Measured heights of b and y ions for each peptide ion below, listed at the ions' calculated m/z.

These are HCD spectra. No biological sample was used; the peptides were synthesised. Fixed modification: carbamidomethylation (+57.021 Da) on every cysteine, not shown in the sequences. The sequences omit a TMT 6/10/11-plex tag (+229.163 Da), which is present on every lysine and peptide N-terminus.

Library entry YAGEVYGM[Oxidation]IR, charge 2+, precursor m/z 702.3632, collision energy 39
175.119 100 y1
288.203 31 y2
393.234 70 b1
464.271 27 b2
492.260 4 y4
521.292 17 b3
650.335 97 b4
655.323 2 y5
749.403 80 b5
912.466 21 b6
969.488 38 b7
1011.493 4 y9
1116.523 3 b8
1229.607 3 b9

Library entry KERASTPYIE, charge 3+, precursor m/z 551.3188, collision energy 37
148.060 36 y1
261.145 19 y2
294.218 1 b1++
358.739 2 b2++
436.790 3 b3++
472.308 1 b4++
515.824 4 b5++
566.348 30 b6++
614.874 22 b7++
696.406 100 b8++
716.471 2 b2
752.948 4 b9++
1391.805 1 b8

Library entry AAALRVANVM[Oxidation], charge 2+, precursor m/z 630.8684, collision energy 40
166.053 32 y1
265.122 18 y2
301.207 60 b1
356.737 62 b5++
372.244 44 b2
406.271 8 b6++
441.790 18 b7++
443.282 86 b3
498.811 100 b8++
548.345 42 b9++
556.366 57 b4
882.572 4 b7
960.530 4 y9
996.615 18 b8

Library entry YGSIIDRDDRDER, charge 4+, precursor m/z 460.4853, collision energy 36
175.119 25 y1
269.119 3 y6+++
288.148 33 y4++
304.162 68 y2
321.153 15 y7+++
345.662 100 y5++
393.234 7 b1
397.190 2 y9+++
403.175 5 y6++
419.188 10 y3
450.255 16 b2
474.251 1 b10+++
482.903 4 y12+++
512.593 13 b11+++
517.795 7 b7++
537.287 48 b3
555.607 4 b12+++
575.309 68 b8++
632.822 9 b9++
650.371 17 b4
723.850 4 y12++
763.455 4 b5
878.482 10 b6